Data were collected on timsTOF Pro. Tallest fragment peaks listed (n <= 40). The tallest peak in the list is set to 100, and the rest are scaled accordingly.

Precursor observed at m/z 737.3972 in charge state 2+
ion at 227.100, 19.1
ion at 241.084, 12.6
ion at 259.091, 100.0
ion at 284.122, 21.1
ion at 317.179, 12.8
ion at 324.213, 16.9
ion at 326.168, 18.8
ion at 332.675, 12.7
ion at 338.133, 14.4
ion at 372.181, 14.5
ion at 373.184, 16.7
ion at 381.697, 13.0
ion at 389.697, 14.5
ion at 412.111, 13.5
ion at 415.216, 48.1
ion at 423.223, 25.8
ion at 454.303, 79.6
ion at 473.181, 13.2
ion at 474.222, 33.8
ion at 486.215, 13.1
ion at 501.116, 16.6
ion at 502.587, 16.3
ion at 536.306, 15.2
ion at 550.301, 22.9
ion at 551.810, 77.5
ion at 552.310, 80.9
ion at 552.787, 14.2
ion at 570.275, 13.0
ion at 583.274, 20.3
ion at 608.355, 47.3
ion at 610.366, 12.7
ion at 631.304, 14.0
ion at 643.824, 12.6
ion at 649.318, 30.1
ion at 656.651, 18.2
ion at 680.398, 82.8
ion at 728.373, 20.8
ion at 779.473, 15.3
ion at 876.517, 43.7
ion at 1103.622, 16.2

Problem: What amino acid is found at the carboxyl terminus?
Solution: L/I, leucine or isoleucine.

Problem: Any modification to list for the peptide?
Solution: No, nothing to report.

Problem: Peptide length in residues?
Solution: The peptide is 13 residues long.

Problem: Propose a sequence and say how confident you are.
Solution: EELPEPVPEPPKL
Match confidence: very high, 99%

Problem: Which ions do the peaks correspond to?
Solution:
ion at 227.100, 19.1 ?
ion at 241.084, 12.6 b2-H2O
ion at 259.091, 100.0 b2
ion at 284.122, 21.1 ?
ion at 317.179, 12.8 ?
ion at 324.213, 16.9 ?
ion at 326.168, 18.8 ?
ion at 332.675, 12.7 ?
ion at 338.133, 14.4 ?
ion at 372.181, 14.5 b3
ion at 373.184, 16.7 ?
ion at 381.697, 13.0 ?
ion at 389.697, 14.5 ?
ion at 412.111, 13.5 ?
ion at 415.216, 48.1 ?
ion at 423.223, 25.8 internal-PEPV
ion at 454.303, 79.6 y4
ion at 473.181, 13.2 ?
ion at 474.222, 33.8 ?
ion at 486.215, 13.1 ?
ion at 501.116, 16.6 ?
ion at 502.587, 16.3 ?
ion at 536.306, 15.2 ?
ion at 550.301, 22.9 ?
ion at 551.810, 77.5 y10 2+
ion at 552.310, 80.9 y10 2+ isotope
ion at 552.787, 14.2 ?
ion at 570.275, 13.0 ?
ion at 583.274, 20.3 ?
ion at 608.355, 47.3 y11 2+
ion at 610.366, 12.7 ?
ion at 631.304, 14.0 ?
ion at 643.824, 12.6 ?
ion at 649.318, 30.1 internal-PEPVPE
ion at 656.651, 18.2 ?
ion at 680.398, 82.8 y6
ion at 728.373, 20.8 ?
ion at 779.473, 15.3 y7
ion at 876.517, 43.7 y8
ion at 1103.622, 16.2 ?

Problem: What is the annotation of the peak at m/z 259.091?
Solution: Ion b2 is the peak at m/z 259.091: the first 2 residues (EE), charge 1+.